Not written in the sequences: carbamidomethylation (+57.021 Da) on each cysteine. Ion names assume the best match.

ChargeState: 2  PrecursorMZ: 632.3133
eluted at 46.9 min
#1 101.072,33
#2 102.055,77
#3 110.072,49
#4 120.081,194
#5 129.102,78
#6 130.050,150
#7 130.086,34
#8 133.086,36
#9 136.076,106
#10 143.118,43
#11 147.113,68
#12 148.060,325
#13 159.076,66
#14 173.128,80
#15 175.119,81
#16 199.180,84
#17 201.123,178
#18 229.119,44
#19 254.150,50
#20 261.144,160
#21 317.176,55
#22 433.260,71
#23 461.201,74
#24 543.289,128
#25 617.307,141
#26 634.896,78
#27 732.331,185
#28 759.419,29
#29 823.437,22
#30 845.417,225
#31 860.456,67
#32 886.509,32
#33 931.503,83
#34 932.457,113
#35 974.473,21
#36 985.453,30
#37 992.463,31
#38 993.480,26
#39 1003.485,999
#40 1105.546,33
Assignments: y(1)+ +E 148.060, y(2)+ +L 261.144, y(8)+ 992.463, y(9)+ +L 1105.546, b(2)+ +AS 159.076, b(5)+ +LDR 543.289, b(9)+ 1003.485, y(1)-H2O+ 130.050, b(3)-H2O+ 254.150, internal-SL-CO 173.128, internal-SL 201.123, internal-LD 229.119, internal-PFTD 461.201, E immonium 102.055, F immonium 120.081
Proposed sequence: ASLDRPFTDLE (prob. 99%)
Mods: none | Molecular formula: C55H86N14O20 | Calculated monoisotopic mass: 1262.6143 Da | Explained intensity: 59% | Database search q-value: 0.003 | Source protein: Dolichyl-diphosphooligosaccharide--protein glycosyltransferase subunit 2 (Rpn2, Q9DBG6) | Location: 39-49 | Observed mass: 1262.612 Da | Specificity: one end was not made by the enzyme | Order not shown by the fragments: A1-S2, D4-R5, P6-D9

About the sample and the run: Origin (species): Mus musculus. Enzyme: trypsin. MS used: Q Exactive HF.